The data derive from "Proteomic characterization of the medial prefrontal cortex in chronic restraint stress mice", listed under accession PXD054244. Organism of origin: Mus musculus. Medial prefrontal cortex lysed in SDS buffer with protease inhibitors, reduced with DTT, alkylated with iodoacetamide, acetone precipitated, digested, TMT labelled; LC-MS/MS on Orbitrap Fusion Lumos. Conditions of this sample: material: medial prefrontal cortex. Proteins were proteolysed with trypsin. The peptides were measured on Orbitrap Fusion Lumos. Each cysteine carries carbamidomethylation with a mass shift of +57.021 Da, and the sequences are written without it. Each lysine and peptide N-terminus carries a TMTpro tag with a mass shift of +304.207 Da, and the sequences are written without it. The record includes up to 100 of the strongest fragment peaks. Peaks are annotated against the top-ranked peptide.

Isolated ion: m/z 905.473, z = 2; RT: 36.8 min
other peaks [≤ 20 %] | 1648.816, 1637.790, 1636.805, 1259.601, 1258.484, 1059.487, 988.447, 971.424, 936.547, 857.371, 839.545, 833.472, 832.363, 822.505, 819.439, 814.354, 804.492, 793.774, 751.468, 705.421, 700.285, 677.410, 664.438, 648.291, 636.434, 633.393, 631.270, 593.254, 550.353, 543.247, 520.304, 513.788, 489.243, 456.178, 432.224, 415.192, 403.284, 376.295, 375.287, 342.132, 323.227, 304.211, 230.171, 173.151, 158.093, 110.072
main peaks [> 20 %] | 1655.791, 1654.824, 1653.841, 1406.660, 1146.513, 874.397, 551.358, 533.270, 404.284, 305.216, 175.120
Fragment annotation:
158.093  y1-17
175.120  y1
305.216  tag ion
342.132  PED internal
376.295  a1
404.284  b1
415.192  y4-17
432.224  y4
456.178  NPED internal
533.270  y5
551.358  b2
631.270  y6-17
636.434  a3
648.291  y6
664.438  b3
751.468  b4
804.492  b5-18
822.505  b5
857.371  y8-17
874.397  y8
936.547  b6
971.424  y9-17
988.447  y9
1059.487  y10
1146.513  y11
1259.601  y12
1406.660  y13
Sequences that fit:
* VFISANPEDTGAER [99%]
Calculated mass: 1808.9229 Da
Explained intensity: 65%
Backbone bonds with an ion: 10 of 13
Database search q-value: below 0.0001
Taxon: Mus musculus
Measured neutral mass: 1808.931 Da
Stretches of unproven order: P7-E8, G11-E13